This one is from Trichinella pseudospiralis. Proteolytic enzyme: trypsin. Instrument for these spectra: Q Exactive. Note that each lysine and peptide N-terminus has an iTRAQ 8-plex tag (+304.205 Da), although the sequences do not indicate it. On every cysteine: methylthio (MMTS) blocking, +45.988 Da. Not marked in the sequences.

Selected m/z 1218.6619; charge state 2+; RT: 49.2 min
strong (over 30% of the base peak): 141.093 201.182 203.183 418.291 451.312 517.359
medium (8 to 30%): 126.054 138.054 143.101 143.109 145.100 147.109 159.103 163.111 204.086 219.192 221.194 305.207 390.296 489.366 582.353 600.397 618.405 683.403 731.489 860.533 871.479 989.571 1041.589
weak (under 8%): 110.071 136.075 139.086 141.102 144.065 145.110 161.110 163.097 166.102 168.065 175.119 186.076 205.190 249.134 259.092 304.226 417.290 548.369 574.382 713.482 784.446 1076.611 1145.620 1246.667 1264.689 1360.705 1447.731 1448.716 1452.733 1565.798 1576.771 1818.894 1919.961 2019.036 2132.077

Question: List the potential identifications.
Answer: LVTLEESSTMGISTTMK (confident, 99%)

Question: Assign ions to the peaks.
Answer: int EE at 259.09, a1 at 390.30, b1 at 418.29, y1 at 451.31, a2 at 489.37, b2 at 517.36, y2 at 582.35, b3-H2O at 600.40, b3 at 618.41, y3 at 683.40, b4-H2O at 713.48, b4 at 731.49, y4 at 784.45, b5 at 860.53, y5 at 871.48, b6 at 989.57, y7 at 1041.59, b7 at 1076.61, b8-H2O at 1145.62, b9-H2O at 1246.67, b9 at 1264.69, y10 at 1360.71, y11 at 1447.73, b11 at 1452.73, b12 at 1565.80, y12 at 1576.77, y14 at 1818.89, y15 at 1919.96, y16 at 2019.04

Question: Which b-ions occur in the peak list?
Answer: b1, b2, b3, b4, b5, b6, b7, b9, b11 and b12.

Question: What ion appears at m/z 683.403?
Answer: Identity of m/z 683.403: y3 - the last 3 residues (TMK), charge 1+.